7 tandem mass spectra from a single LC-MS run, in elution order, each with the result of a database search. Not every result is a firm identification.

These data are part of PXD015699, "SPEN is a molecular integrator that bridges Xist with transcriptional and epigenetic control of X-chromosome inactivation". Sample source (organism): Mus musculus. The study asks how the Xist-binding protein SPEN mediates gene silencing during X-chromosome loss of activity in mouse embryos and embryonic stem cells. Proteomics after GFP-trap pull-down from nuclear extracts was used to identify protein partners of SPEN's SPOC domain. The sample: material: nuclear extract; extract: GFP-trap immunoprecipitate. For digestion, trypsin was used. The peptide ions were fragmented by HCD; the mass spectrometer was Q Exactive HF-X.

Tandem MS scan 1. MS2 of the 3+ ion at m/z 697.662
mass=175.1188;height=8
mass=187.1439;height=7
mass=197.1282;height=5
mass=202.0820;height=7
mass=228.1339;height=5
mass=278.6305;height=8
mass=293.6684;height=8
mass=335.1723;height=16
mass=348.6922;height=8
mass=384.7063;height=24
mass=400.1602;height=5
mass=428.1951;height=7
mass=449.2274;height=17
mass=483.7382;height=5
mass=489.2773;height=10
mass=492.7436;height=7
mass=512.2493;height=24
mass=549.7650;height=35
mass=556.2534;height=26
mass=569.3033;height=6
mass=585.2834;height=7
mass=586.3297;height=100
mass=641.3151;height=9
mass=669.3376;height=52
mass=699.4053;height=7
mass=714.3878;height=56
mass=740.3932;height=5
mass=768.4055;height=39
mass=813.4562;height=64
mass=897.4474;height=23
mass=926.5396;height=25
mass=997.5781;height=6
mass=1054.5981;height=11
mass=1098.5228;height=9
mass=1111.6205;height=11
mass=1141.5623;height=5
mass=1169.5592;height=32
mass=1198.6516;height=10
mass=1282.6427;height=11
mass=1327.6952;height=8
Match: ITVTLDNNSMWNEFHNR (0.60)
Ion assignments:
mass=175.1188;height=8 (y1)
mass=187.1439;height=7 (a2)
mass=197.1282;height=5 (b2-H2O)
mass=202.0820;height=7 (unknown)
mass=228.1339;height=5 (unknown)
mass=278.6305;height=8 (y4-NH3^2)
mass=293.6684;height=8 (unknown)
mass=335.1723;height=16 (unknown)
mass=348.6922;height=8 (unknown)
mass=384.7063;height=24 (unknown)
mass=400.1602;height=5 (unknown)
mass=428.1951;height=7 (unknown)
mass=449.2274;height=17 (unknown)
mass=483.7382;height=5 (unknown)
mass=489.2773;height=10 (unknown)
mass=492.7436;height=7 (unknown)
mass=512.2493;height=24 (unknown)
mass=549.7650;height=35 (unknown)
mass=556.2534;height=26 (y4-NH3)
mass=569.3033;height=6 (unknown)
mass=585.2834;height=7 (unknown)
mass=586.3297;height=100 (unknown)
mass=641.3151;height=9 (unknown)
mass=669.3376;height=52 (unknown)
mass=699.4053;height=7 (unknown)
mass=714.3878;height=56 (unknown)
mass=740.3932;height=5 (b7-NH3)
mass=768.4055;height=39 (unknown)
mass=813.4562;height=64 (unknown)
mass=897.4474;height=23 (unknown)
mass=926.5396;height=25 (unknown)
mass=997.5781;height=6 (unknown)
mass=1054.5981;height=11 (unknown)
mass=1098.5228;height=9 (unknown)
mass=1111.6205;height=11 (unknown)
mass=1141.5623;height=5 (unknown)
mass=1169.5592;height=32 (unknown)
mass=1198.6516;height=10 (unknown)
mass=1282.6427;height=11 (unknown)
mass=1327.6952;height=8 (unknown)

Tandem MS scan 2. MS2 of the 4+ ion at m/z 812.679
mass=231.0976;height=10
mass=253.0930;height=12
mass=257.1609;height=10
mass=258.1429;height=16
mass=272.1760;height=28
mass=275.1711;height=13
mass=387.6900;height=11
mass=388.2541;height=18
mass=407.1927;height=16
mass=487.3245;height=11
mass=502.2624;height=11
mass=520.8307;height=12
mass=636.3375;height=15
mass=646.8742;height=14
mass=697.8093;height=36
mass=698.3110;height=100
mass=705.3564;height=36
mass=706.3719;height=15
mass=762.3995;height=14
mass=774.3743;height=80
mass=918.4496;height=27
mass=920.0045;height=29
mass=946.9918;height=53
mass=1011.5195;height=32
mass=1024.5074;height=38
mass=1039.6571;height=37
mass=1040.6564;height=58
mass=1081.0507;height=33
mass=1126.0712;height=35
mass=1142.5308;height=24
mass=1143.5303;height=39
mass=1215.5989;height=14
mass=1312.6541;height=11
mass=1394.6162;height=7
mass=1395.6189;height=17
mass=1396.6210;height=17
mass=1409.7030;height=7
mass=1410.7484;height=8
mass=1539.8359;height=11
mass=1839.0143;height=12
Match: WIEDVKDSQLRELLLPPPDTKPGQTESR (0.60)
Ion assignments:
mass=231.0976;height=10 (unknown)
mass=253.0930;height=12 (unknown)
mass=257.1609;height=10 (unknown)
mass=258.1429;height=16 (unknown)
mass=272.1760;height=28 (a2)
mass=275.1711;height=13 (unknown)
mass=387.6900;height=11 (y7^2)
mass=388.2541;height=18 (unknown)
mass=407.1927;height=16 (internal PPPD)
mass=487.3245;height=11 (unknown)
mass=502.2624;height=11 (y9^2)
mass=520.8307;height=12 (unknown)
mass=636.3375;height=15 (internal PPPDTK)
mass=646.8742;height=14 (unknown)
mass=697.8093;height=36 (unknown)
mass=698.3110;height=100 (unknown)
mass=705.3564;height=36 (y13^2)
mass=706.3719;height=15 (unknown)
mass=762.3995;height=14 (unknown)
mass=774.3743;height=80 (y7)
mass=918.4496;height=27 (unknown)
mass=920.0045;height=29 (b15^2)
mass=946.9918;height=53 (unknown)
mass=1011.5195;height=32 (unknown)
mass=1024.5074;height=38 (unknown)
mass=1039.6571;height=37 (unknown)
mass=1040.6564;height=58 (unknown)
mass=1081.0507;height=33 (unknown)
mass=1126.0712;height=35 (unknown)
mass=1142.5308;height=24 (unknown)
mass=1143.5303;height=39 (unknown)
mass=1215.5989;height=14 (y11)
mass=1312.6541;height=11 (y12)
mass=1394.6162;height=7 (unknown)
mass=1395.6189;height=17 (unknown)
mass=1396.6210;height=17 (unknown)
mass=1409.7030;height=7 (y13)
mass=1410.7484;height=8 (unknown)
mass=1539.8359;height=11 (unknown)
mass=1839.0143;height=12 (b15)

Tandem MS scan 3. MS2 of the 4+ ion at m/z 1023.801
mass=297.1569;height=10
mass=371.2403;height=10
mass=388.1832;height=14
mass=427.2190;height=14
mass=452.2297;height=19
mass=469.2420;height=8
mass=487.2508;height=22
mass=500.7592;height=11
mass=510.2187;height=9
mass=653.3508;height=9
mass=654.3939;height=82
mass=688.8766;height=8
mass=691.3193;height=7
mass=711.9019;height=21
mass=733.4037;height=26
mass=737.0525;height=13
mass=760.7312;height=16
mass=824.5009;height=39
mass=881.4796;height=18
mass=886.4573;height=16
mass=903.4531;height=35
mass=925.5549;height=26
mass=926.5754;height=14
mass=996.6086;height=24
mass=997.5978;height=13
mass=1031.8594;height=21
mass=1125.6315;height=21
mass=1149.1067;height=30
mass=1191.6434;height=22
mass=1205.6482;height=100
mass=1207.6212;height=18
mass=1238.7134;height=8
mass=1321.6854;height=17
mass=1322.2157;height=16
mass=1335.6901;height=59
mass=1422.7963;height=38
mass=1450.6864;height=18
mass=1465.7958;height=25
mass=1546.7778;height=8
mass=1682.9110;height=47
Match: GQRHPQAGAPPPPRVPEPSPATALPYPSLEATGLPSVVPR (0.90)
Formula: C184H291N53O53; Calculated mass: 4091.1705 Da; Share of listed intensity explained: 61%; Species: Mus musculus; Order taken from the database: G1-A9, P11-A23, P25-Y26, P27-S28, E30-A31, G33-L34, P35-V37, V38-R40
Ion assignments:
mass=297.1569;height=10 (internal PQA)
mass=371.2403;height=10 (y3)
mass=388.1832;height=14 (unknown)
mass=427.2190;height=14 (internal PSLE)
mass=452.2297;height=19 (b9^2)
mass=469.2420;height=8 (unknown)
mass=487.2508;height=22 (unknown)
mass=500.7592;height=11 (b10^2)
mass=510.2187;height=9 (unknown)
mass=653.3508;height=9 (unknown)
mass=654.3939;height=82 (y6)
mass=688.8766;height=8 (unknown)
mass=691.3193;height=7 (unknown)
mass=711.9019;height=21 (y14^2)
mass=733.4037;height=26 (unknown)
mass=737.0525;height=13 (unknown)
mass=760.7312;height=16 (unknown)
mass=824.5009;height=39 (y8)
mass=881.4796;height=18 (unknown)
mass=886.4573;height=16 (unknown)
mass=903.4531;height=35 (b9)
mass=925.5549;height=26 (y9)
mass=926.5754;height=14 (unknown)
mass=996.6086;height=24 (unknown)
mass=997.5978;height=13 (unknown)
mass=1031.8594;height=21 (unknown)
mass=1125.6315;height=21 (y11)
mass=1149.1067;height=30 (b23^2)
mass=1191.6434;height=22 (unknown)
mass=1205.6482;height=100 (b24^2)
mass=1207.6212;height=18 (unknown)
mass=1238.7134;height=8 (y12)
mass=1321.6854;height=17 (unknown)
mass=1322.2157;height=16 (unknown)
mass=1335.6901;height=59 (b26^2)
mass=1422.7963;height=38 (y14)
mass=1450.6864;height=18 (unknown)
mass=1465.7958;height=25 (unknown)
mass=1546.7778;height=8 (unknown)
mass=1682.9110;height=47 (y16)

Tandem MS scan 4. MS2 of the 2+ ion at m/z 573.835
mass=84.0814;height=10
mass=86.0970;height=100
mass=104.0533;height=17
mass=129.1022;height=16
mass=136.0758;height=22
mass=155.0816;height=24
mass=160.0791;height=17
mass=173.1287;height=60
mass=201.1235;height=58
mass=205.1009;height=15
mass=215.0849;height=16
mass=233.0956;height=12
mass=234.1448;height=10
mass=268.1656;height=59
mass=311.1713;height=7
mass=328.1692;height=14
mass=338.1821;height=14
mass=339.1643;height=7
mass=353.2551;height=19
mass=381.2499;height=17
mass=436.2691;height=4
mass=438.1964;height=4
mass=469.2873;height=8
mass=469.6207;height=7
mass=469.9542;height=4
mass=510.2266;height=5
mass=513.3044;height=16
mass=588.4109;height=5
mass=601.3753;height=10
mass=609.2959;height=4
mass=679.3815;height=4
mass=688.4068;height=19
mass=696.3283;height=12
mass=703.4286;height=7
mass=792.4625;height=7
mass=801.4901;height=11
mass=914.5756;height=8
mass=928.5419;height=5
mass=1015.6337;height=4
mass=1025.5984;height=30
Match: MTLISPLMLK (0.99)
Formula: C52H95N11O13S2; Calculated mass: 1145.6552 Da; Share of listed intensity explained: 36%; Species: Mus musculus; Order taken from the database: M1-T2, P6-K10
Ion assignments:
mass=84.0814;height=10 (K-NH3 immonium)
mass=86.0970;height=100 (L/I immonium)
mass=104.0533;height=17 (M immonium)
mass=129.1022;height=16 (y1-H2O)
mass=136.0758;height=22 (unknown)
mass=155.0816;height=24 (unknown)
mass=160.0791;height=17 (unknown)
mass=173.1287;height=60 (unknown)
mass=201.1235;height=58 (unknown)
mass=205.1009;height=15 (a2)
mass=215.0849;height=16 (b2-H2O)
mass=233.0956;height=12 (b2)
mass=234.1448;height=10 (unknown)
mass=268.1656;height=59 (unknown)
mass=311.1713;height=7 (unknown)
mass=328.1692;height=14 (b3-H2O)
mass=338.1821;height=14 (unknown)
mass=339.1643;height=7 (unknown)
mass=353.2551;height=19 (unknown)
mass=381.2499;height=17 (unknown)
mass=436.2691;height=4 (unknown)
mass=438.1964;height=4 (unknown)
mass=469.2873;height=8 (unknown)
mass=469.6207;height=7 (unknown)
mass=469.9542;height=4 (unknown)
mass=510.2266;height=5 (unknown)
mass=513.3044;height=16 (unknown)
mass=588.4109;height=5 (unknown)
mass=601.3753;height=10 (y5)
mass=609.2959;height=4 (unknown)
mass=679.3815;height=4 (unknown)
mass=688.4068;height=19 (y6)
mass=696.3283;height=12 (unknown)
mass=703.4286;height=7 (unknown)
mass=792.4625;height=7 (unknown)
mass=801.4901;height=11 (y7)
mass=914.5756;height=8 (y8)
mass=928.5419;height=5 (unknown)
mass=1015.6337;height=4 (unknown)
mass=1025.5984;height=30 (unknown)

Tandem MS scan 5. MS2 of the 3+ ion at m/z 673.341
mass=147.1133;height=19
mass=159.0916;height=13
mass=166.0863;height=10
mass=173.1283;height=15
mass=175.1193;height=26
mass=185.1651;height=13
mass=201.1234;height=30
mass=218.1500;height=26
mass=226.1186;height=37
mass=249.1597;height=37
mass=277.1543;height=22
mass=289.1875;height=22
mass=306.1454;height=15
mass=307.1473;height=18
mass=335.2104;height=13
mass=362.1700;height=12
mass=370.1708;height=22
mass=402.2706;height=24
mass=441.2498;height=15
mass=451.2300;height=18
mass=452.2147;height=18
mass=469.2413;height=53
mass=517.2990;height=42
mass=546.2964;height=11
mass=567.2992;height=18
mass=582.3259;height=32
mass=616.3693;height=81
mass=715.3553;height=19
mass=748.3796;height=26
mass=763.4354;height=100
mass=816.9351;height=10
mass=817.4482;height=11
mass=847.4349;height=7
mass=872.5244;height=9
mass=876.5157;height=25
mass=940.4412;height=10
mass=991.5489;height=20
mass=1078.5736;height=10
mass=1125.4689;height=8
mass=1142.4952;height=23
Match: SGPQVIENDSDLFVDLAAK (0.99)
Formula: C88H140N22O32; Calculated mass: 2017.0004 Da; Share of listed intensity explained: 69%; Species: Mus musculus; Order taken from the database: S1-Q4, E7-D9
Ion assignments:
mass=147.1133;height=19 (y1)
mass=159.0916;height=13 (unknown)
mass=166.0863;height=10 (unknown)
mass=173.1283;height=15 (unknown)
mass=175.1193;height=26 (unknown)
mass=185.1651;height=13 (unknown)
mass=201.1234;height=30 (y2-NH3)
mass=218.1500;height=26 (y2)
mass=226.1186;height=37 (internal PQ)
mass=249.1597;height=37 (unknown)
mass=277.1543;height=22 (unknown)
mass=289.1875;height=22 (y3)
mass=306.1454;height=15 (unknown)
mass=307.1473;height=18 (unknown)
mass=335.2104;height=13 (unknown)
mass=362.1700;height=12 (internal FVD)
mass=370.1708;height=22 (b4)
mass=402.2706;height=24 (y4)
mass=441.2498;height=15 (a5)
mass=451.2300;height=18 (b5-H2O)
mass=452.2147;height=18 (b5-NH3)
mass=469.2413;height=53 (b5)
mass=517.2990;height=42 (y5)
mass=546.2964;height=11 (unknown)
mass=567.2992;height=18 (unknown)
mass=582.3259;height=32 (b6)
mass=616.3693;height=81 (y6)
mass=715.3553;height=19 (unknown)
mass=748.3796;height=26 (unknown)
mass=763.4354;height=100 (y7)
mass=816.9351;height=10 (unknown)
mass=817.4482;height=11 (unknown)
mass=847.4349;height=7 (unknown)
mass=872.5244;height=9 (unknown)
mass=876.5157;height=25 (y8)
mass=940.4412;height=10 (b9)
mass=991.5489;height=20 (y9)
mass=1078.5736;height=10 (y10)
mass=1125.4689;height=8 (b11-NH3)
mass=1142.4952;height=23 (b11)

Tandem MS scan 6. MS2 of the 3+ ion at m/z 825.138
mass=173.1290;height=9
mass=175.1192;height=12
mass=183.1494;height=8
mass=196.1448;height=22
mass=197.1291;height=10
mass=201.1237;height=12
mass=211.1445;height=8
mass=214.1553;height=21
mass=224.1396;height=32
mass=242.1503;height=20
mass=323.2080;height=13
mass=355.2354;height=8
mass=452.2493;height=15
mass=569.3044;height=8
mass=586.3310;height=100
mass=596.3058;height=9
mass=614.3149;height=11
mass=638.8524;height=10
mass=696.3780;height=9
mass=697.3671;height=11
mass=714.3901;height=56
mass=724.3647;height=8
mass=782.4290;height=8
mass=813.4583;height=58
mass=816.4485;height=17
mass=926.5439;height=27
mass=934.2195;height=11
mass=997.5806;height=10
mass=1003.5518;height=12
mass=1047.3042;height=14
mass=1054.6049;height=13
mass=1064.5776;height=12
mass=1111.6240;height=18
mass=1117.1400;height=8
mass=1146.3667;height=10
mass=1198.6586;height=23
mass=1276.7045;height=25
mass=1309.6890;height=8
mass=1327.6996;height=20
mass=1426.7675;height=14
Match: QIIISEIISSLPSIVNDKYGRK (0.90)
Formula: C111H189N29O34; Calculated mass: 2472.3952 Da; Share of listed intensity explained: 19%; Species: Mus musculus; Order taken from the database: Q1-I2, S5-I8, S9-L11, P12-K22
Ion assignments:
mass=173.1290;height=9 (unknown)
mass=175.1192;height=12 (unknown)
mass=183.1494;height=8 (unknown)
mass=196.1448;height=22 (unknown)
mass=197.1291;height=10 (unknown)
mass=201.1237;height=12 (unknown)
mass=211.1445;height=8 (unknown)
mass=214.1553;height=21 (a2)
mass=224.1396;height=32 (b2-H2O)
mass=242.1503;height=20 (b2)
mass=323.2080;height=13 (unknown)
mass=355.2354;height=8 (b3)
mass=452.2493;height=15 (unknown)
mass=569.3044;height=8 (unknown)
mass=586.3310;height=100 (unknown)
mass=596.3058;height=9 (unknown)
mass=614.3149;height=11 (unknown)
mass=638.8524;height=10 (y11^2)
mass=696.3780;height=9 (unknown)
mass=697.3671;height=11 (unknown)
mass=714.3901;height=56 (unknown)
mass=724.3647;height=8 (unknown)
mass=782.4290;height=8 (y14^2)
mass=813.4583;height=58 (unknown)
mass=816.4485;height=17 (unknown)
mass=926.5439;height=27 (unknown)
mass=934.2195;height=11 (unknown)
mass=997.5806;height=10 (unknown)
mass=1003.5518;height=12 (y18^2)
mass=1047.3042;height=14 (unknown)
mass=1054.6049;height=13 (unknown)
mass=1064.5776;height=12 (unknown)
mass=1111.6240;height=18 (unknown)
mass=1117.1400;height=8 (unknown)
mass=1146.3667;height=10 (unknown)
mass=1198.6586;height=23 (unknown)
mass=1276.7045;height=25 (y11)
mass=1309.6890;height=8 (unknown)
mass=1327.6996;height=20 (unknown)
mass=1426.7675;height=14 (unknown)

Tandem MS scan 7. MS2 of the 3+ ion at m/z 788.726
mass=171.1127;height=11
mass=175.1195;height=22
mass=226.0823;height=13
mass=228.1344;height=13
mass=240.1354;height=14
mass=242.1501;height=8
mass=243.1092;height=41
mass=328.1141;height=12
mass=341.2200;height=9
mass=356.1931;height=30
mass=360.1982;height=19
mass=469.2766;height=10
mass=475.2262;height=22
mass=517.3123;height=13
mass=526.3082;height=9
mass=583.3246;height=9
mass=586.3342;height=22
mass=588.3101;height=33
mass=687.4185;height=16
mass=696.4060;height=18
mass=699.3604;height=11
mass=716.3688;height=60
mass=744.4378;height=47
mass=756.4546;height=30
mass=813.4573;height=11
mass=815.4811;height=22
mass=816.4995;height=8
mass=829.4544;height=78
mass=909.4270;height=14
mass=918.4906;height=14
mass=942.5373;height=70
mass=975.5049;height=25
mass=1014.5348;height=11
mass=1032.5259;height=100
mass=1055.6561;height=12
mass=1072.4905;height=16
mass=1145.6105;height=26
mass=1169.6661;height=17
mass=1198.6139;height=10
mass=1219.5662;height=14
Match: EKPDDPLNYFIGGCAGGLTLGAR (0.99)
Formula: C104H162N28O33S; Calculated mass: 2363.1580 Da; Share of listed intensity explained: 40%; Species: Mus musculus; Order taken from the database: E1-N8, G17-L18, T19-A22
Ion assignments:
mass=171.1127;height=11 (unknown)
mass=175.1195;height=22 (y1)
mass=226.0823;height=13 (unknown)
mass=228.1344;height=13 (internal IGG)
mass=240.1354;height=14 (b2-H2O)
mass=242.1501;height=8 (internal LGA)
mass=243.1092;height=41 (unknown)
mass=328.1141;height=12 (internal PDD)
mass=341.2200;height=9 (unknown)
mass=356.1931;height=30 (unknown)
mass=360.1982;height=19 (unknown)
mass=469.2766;height=10 (unknown)
mass=475.2262;height=22 (unknown)
mass=517.3123;height=13 (y5)
mass=526.3082;height=9 (unknown)
mass=583.3246;height=9 (unknown)
mass=586.3342;height=22 (unknown)
mass=588.3101;height=33 (unknown)
mass=687.4185;height=16 (y7)
mass=696.4060;height=18 (unknown)
mass=699.3604;height=11 (unknown)
mass=716.3688;height=60 (unknown)
mass=744.4378;height=47 (y8)
mass=756.4546;height=30 (unknown)
mass=813.4573;height=11 (unknown)
mass=815.4811;height=22 (y9)
mass=816.4995;height=8 (unknown)
mass=829.4544;height=78 (unknown)
mass=909.4270;height=14 (b8)
mass=918.4906;height=14 (y10)
mass=942.5373;height=70 (unknown)
mass=975.5049;height=25 (y11)
mass=1014.5348;height=11 (unknown)
mass=1032.5259;height=100 (y12)
mass=1055.6561;height=12 (unknown)
mass=1072.4905;height=16 (b9)
mass=1145.6105;height=26 (y13)
mass=1169.6661;height=17 (unknown)
mass=1198.6139;height=10 (unknown)
mass=1219.5662;height=14 (b10)